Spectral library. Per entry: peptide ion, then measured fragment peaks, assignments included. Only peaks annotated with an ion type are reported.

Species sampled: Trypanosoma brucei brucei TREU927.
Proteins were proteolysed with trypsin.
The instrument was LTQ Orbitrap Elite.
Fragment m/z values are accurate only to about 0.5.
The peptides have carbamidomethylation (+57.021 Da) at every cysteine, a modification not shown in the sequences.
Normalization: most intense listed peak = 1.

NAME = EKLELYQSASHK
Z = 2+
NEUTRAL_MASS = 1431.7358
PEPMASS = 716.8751
M/Z	I	Annotation
371.19	0.09	y3+ or b3+
529.34	0.05	y5+
588.53	0.05	y10++
652.60	0.04	y11++
657.41	0.05	y6+
708.17	1.00	precursor-H2O++
820.41	0.11	y7+
821.37	0.05	y7+ isotope
933.55	0.07	y8+
934.59	0.05	y8+ isotope
1175.75	0.06	y10+
END
Reliability: very strong, 99%

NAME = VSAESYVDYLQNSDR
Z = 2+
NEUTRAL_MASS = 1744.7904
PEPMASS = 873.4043
M/Z	I	Annotation
491.24	0.41	y4+
601.27	0.12	y5-H2O+
602.26	0.15	y5-NH3+
619.32	0.64	y5+
620.32	0.11	y5+ isotope
637.28	0.17	b6+
718.40	0.14	b7-H2O+
732.46	0.44	y6+
733.46	0.13	y6+ isotope
736.34	0.16	b7+
780.52	0.11	y13++
895.48	0.39	y7+
896.57	0.18	y7+ isotope
1010.52	1.00	y8+
1011.52	0.36	y8+ isotope
1014.57	0.18	b9+
1109.62	0.67	y9+
1110.64	0.32	y9+ isotope
1127.54	0.17	b10+
1255.67	0.19	b11+
1272.59	0.24	y10+
1273.68	0.14	y10+ isotope
1359.68	0.18	y11+
1360.70	0.13	y11+ isotope
END
Reliability: very strong, 99%

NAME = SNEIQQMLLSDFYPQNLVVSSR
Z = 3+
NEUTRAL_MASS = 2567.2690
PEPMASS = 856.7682
M/Z	I	Annotation
349.21	0.11	y3+
448.35	0.15	y4+
500.50	0.45	y9++
547.44	0.23	y5+
582.04	0.21	y10++
756.66	0.23	y13++
774.57	0.13	y7+
785.61	0.16	b13++
813.09	0.50	y14++
831.48	0.12	b7+
935.48	0.11	y16++
944.61	0.27	b8+
945.62	0.11	b8+ isotope
999.71	1.00	y9+
1000.65	0.38	y9+ isotope
1011.59	0.13	b17++
1057.72	0.42	b9+
1063.01	0.12	y18++
1110.99	0.26	b19++ or y19-H2O++
1162.78	0.14	y10+
1163.77	0.12	y10+ isotope
1259.78	0.14	b11+
1406.87	0.25	b12+ or y12-H2O+
1569.91	0.23	b13+
1570.81	0.13	b13+ isotope
END
Reliability: strong, 90%